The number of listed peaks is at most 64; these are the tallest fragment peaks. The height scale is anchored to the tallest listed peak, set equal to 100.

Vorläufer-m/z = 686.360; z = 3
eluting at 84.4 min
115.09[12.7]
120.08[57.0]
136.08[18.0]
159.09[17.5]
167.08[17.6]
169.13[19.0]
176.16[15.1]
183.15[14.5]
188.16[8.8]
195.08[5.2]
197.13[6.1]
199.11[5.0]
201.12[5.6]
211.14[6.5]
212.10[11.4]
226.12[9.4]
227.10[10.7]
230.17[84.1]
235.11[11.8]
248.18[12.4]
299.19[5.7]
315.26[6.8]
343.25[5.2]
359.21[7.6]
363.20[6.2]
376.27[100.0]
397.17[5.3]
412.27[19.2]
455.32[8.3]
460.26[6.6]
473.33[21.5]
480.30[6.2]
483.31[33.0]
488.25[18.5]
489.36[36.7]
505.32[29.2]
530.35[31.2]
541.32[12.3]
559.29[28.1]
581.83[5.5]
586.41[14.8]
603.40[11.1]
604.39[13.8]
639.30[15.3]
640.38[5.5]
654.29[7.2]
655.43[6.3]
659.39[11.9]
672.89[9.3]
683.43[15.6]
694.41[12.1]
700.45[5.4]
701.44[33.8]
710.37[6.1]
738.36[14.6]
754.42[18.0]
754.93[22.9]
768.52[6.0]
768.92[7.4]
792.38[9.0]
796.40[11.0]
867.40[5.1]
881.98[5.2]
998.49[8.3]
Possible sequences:
* (+229.16)-S(+79.97)IEVENDFLPVEK(+229.16) - almost certain
Mods: a TMT 6/10/11-plex tag on the N-terminus, phosphorylation on S1 and a TMT 6/10/11-plex tag on K13; Elemental formula: C84[13C]8H148N17[15N]2O31P; Share of listed intensity explained: 42%; Bond coverage: 8 of 12; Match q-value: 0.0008; Species: Homo sapiens; Residues whose order the peaks leave open: I2-E3, N6-L9
Annotated peaks:
115.09[12.7] (?)
120.08[57.0] (immonium F)
136.08[18.0] (?)
159.09[17.5] (?)
167.08[17.6] (?)
169.13[19.0] (?)
176.16[15.1] (?)
183.15[14.5] (?)
188.16[8.8] (?)
195.08[5.2] (?)
197.13[6.1] (?)
199.11[5.0] (?)
201.12[5.6] (?)
211.14[6.5] (?)
212.10[11.4] (?)
226.12[9.4] (?)
227.10[10.7] (?)
230.17[84.1] (intact tag)
235.11[11.8] (?)
248.18[12.4] (?)
299.19[5.7] (?)
315.26[6.8] (?)
343.25[5.2] (?)
359.21[7.6] (?)
363.20[6.2] (?)
376.27[100.0] (y1)
397.17[5.3] (b1)
412.27[19.2] (b2-H3PO4)
455.32[8.3] (?)
460.26[6.6] (?)
473.33[21.5] (?)
480.30[6.2] (?)
483.31[33.0] (?)
488.25[18.5] (?)
489.36[36.7] (?)
505.32[29.2] (y2)
530.35[31.2] (?)
541.32[12.3] (b3-H3PO4)
559.29[28.1] (?)
581.83[5.5] (?)
586.41[14.8] (?)
603.40[11.1] (?)
604.39[13.8] (y3)
639.30[15.3] (b3)
640.38[5.5] (b4-H3PO4)
654.29[7.2] (?)
655.43[6.3] (?)
659.39[11.9] (?)
672.89[9.3] (?)
683.43[15.6] (y4-H2O)
694.41[12.1] (?)
700.45[5.4] (?)
701.44[33.8] (y4)
710.37[6.1] (a4)
738.36[14.6] (b4)
754.42[18.0] (?)
754.93[22.9] (?)
768.52[6.0] (?)
768.92[7.4] (?)
792.38[9.0] (?)
796.40[11.0] (?)
867.40[5.1] (b5)
881.98[5.2] (?)
998.49[8.3] (b7-H3PO4)

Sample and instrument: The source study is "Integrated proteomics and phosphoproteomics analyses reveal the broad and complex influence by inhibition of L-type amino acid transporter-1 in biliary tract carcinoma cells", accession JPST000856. The sample was prepared from Homo sapiens. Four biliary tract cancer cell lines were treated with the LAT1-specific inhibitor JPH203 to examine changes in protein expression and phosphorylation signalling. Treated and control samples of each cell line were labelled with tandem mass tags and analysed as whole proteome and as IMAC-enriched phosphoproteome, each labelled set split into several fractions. Sample details: strain: KKU-100; material: biliary tract cancer cells; extract: IMAC phosphopeptide enrichment. Digest: trypsin. The measurements were made on Q Exactive.